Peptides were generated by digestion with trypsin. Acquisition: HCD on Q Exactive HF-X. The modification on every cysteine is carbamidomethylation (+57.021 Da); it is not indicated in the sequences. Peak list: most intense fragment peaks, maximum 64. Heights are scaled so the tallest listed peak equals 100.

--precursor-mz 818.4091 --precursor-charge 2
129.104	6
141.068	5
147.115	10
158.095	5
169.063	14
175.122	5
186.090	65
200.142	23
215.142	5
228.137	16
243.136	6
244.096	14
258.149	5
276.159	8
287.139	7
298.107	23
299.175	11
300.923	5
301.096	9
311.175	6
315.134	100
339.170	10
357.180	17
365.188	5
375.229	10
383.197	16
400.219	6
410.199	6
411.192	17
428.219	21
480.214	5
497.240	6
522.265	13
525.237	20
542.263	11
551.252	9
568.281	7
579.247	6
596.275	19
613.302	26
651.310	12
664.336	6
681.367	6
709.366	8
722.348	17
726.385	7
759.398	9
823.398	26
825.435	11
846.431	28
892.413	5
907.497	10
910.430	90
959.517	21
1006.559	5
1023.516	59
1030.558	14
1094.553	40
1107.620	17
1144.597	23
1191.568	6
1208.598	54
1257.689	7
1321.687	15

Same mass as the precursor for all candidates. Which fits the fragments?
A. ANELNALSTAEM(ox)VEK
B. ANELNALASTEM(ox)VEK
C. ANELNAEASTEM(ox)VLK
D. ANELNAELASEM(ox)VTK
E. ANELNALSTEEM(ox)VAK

Answer: A, ANELNALSTAEM(ox)VEK.

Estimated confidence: 0.99
Peak identities:
315.134  b3
910.430  y8
186.090  b2
1023.516  y9
1208.598  y11
1094.553  y10
846.431  y8-CH4SO
823.398  y7
613.302  b6
1144.597  y11-CH4SO
298.107  b3-NH3
200.142  int(LN-CO)
959.517  y9-CH4SO
428.219  b4
525.237  b5-NH3
596.275  b6-NH3
722.348  y6
411.192  b4-NH3
357.180  int(NEL)
228.137  int(LN)
1321.687  y12
169.063  b2-NH3
244.096  int(NE)
1030.558  y10-CH4SO
522.265  y4
651.310  y5
542.263  b5
299.175  int(LNA)
339.170  int(NEL-H2O)
147.115  y1
375.229  y3
759.398  y7-CH4SO
276.159  y2
709.366  b7-NH3
726.385  b7
1257.689  y12-CH4SO
287.139  a3
1191.568  y11-NH3
129.104  y1-H2O
243.136  int(EL)
258.149  y2-H2O
158.095  a2
215.142  int(EL-CO)
892.413  y8-H2O